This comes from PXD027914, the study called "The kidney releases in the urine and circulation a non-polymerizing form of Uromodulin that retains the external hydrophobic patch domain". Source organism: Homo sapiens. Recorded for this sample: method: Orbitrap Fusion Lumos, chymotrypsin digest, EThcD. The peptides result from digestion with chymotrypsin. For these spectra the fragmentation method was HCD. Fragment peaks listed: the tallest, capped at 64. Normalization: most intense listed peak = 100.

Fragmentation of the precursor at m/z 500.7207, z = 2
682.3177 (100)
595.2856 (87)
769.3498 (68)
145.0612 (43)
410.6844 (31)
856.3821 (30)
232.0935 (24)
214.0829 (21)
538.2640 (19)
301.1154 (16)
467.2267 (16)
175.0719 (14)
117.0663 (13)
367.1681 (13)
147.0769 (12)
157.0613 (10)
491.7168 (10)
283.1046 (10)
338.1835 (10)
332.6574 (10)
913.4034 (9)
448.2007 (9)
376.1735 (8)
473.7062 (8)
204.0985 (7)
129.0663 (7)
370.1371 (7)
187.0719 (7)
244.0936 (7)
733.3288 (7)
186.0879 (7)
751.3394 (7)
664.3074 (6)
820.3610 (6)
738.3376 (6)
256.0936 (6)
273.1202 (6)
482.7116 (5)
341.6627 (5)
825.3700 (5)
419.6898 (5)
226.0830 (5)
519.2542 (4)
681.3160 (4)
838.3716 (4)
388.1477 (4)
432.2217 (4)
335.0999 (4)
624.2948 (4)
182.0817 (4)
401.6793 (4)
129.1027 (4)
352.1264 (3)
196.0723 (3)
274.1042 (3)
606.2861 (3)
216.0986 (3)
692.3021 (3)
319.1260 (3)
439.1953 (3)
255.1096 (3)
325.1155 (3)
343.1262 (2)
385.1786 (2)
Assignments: [(682.3177, "y6"), (595.2856, "y5"), (769.3498, "y7"), (145.0612, "b2"), (856.3821, "y8"), (232.0935, "b3"), (214.0829, "b3-H2O"), (538.2640, "y4"), (301.1154, "b4-H2O"), (467.2267, "y3"), (175.0719, "internal SS"), (117.0663, "a2"), (147.0769, "internal SS-CO"), (157.0613, "internal SS-H2O"), (491.7168, "parent-H2O++"), (338.1835, "y2"), (332.6574, "y6-H2O++"), (913.4034, "y9"), (448.2007, "y9-H2O++"), (376.1735, "y7-H2O++"), (204.0985, "a3"), (129.0663, "internal GA"), (751.3394, "y7-H2O"), (664.3074, "y6-H2O"), (341.6627, "y6++"), (419.6898, "y8-H2O++"), (838.3716, "y8-H2O"), (388.1477, "b5-H2O"), (182.0817, "y1"), (216.0986, "internal SGA"), (319.1260, "b4"), (385.1786, "y7++")]
Proposed peptide: SGSSSGAERY (prob. 99%)
Calculated mass: 999.4258 Da
Precursor mass error: +1.1 ppm
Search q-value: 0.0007
Source protein: Immunoglobulin lambda variable 4-69 (IGLV4-69, A0A075B6H9)
Position in protein: 87-96
Protein's organism: Homo sapiens
Observed mass: 999.427 Da
Order not shown by the fragments: none